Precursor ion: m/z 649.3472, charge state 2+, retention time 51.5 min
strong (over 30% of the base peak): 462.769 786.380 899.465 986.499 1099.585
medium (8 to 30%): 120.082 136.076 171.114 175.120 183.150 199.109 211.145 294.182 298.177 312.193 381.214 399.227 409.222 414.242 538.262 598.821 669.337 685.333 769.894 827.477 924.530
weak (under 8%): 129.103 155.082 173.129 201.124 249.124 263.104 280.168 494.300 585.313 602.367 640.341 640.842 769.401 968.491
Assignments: {"175.120": "y(1) +R", "409.222": "y(3) +AY", "538.262": "y(4) +E", "685.333": "y(5) +F", "786.380": "y(6) +T", "899.465": "y(7) +L", "986.499": "y(8) +S", "1099.585": "y(9) +L", "598.821": "y(10)^2+ +P", "199.109": "b(2) +TP", "312.193": "b(3) +L", "399.227": "b(4) +S", "968.491": "y(8)-H2O", "294.182": "b(3)-H2O", "381.214": "b(4)-H2O", "494.300": "b(5)-H2O", "171.114": "a(2)", "640.341": "precursor-H2O^2+", "173.129": "internal LS-CO", "183.150": "internal PL-CO", "201.124": "internal LS", "211.145": "internal PL", "249.124": "internal TF", "280.168": "internal PLS-H2O", "298.177": "internal PLS", "120.082": "F immonium", "136.076": "Y immonium", "640.842": "precursor-H2O^2+ M+1"}
Sequence: TPLSLTFEAYR, probability 99%
Mods: none | Chemical formula: C60H92N14O18 | Intensity explained: 73% | Bond coverage: 9 of 10 | Protein's organism: Homo sapiens

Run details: Organism: Homo sapiens. How were the ions fragmented? By HCD.